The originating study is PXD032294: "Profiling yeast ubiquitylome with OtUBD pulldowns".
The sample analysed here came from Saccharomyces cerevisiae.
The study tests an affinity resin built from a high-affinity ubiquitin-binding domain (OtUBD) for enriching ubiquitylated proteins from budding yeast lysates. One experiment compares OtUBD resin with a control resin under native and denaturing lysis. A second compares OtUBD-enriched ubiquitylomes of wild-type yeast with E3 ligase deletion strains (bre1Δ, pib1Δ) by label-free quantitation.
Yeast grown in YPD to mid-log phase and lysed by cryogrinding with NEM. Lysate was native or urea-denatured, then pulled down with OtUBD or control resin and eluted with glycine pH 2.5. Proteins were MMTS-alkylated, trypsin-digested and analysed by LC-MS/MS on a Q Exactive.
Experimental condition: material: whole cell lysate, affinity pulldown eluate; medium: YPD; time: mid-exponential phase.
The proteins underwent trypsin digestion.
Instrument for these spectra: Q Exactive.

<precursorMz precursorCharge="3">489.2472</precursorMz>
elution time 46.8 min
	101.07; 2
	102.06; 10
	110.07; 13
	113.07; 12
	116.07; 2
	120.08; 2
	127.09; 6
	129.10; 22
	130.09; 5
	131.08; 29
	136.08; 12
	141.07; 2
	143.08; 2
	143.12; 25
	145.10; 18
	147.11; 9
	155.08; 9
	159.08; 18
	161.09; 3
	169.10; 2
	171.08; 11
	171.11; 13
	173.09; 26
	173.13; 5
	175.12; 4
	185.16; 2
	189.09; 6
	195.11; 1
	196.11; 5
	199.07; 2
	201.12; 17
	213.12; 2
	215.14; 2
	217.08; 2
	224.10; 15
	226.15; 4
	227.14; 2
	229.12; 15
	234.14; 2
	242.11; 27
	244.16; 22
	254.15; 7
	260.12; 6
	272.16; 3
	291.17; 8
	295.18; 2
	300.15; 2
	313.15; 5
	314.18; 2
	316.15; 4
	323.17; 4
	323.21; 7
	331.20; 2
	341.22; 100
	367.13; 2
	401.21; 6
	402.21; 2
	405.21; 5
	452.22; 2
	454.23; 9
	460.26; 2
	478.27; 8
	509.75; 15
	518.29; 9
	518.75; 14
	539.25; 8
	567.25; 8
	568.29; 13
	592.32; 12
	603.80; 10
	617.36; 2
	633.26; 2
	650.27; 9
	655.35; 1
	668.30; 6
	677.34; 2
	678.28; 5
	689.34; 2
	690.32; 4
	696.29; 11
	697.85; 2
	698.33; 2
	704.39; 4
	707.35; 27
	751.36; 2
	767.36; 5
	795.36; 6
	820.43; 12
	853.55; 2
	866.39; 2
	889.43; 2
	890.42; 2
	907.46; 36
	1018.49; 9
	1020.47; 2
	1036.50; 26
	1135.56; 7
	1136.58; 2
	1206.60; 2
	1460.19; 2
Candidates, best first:
#1 ASTAVESLDNHPPK | firm
Mods: none | Molecular formula: C62H100N18O23 | Theoretical neutral mass: 1464.7209 Da | Precursor error: -0.8 ppm | Intensity explained: 74% | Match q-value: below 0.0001 | Protein match: Inorganic phosphate transporter PHO84 (PHO84, P25297) | Position in protein: 315-328 | Taxon: Saccharomyces cerevisiae | Measured neutral mass: 1464.720 Da | Order not shown by the fragments: none
Peak annotations:
147.11,y1
244.16,y2
341.22,y3
171.11,y3²⁺
478.27,y4
592.32,y5
707.35,y6
820.43,y7
907.46,y8
454.23,y8²⁺
1036.50,y9
518.75,y9²⁺
1135.56,y10
568.29,y10²⁺
1206.60,y11
603.80,y11²⁺
697.85,y13²⁺
159.08,b2
260.12,b3
129.10,y1-H2O
130.09,y1-NH3
226.15,y2-H2O
227.14,y2-NH3
323.21,y3-H2O
460.26,y4-H2O
689.34,y6-H2O
690.32,y6-NH3
1018.49,y9-H2O
509.75,y9-H2O²⁺
141.07,b2-H2O
242.11,b3-H2O
313.15,b4-H2O
131.08,a2
145.10,int. TA-CO
155.08,int. TA-H2O
161.09,int. ST-CO
171.08,int. ST-H2O
173.09,int. TA
173.13,int. SL-CO
189.09,int. ST
195.11,int. PP
199.07,int. ES-H2O
201.12,int. SL
217.08,int. ES
229.12,int. VE
254.15,int. TAV-H2O
272.16,int. TAV
300.15,int. AVE
316.15,int. VES
367.13,int. DNH
102.06,Imm-E
110.07,Imm-H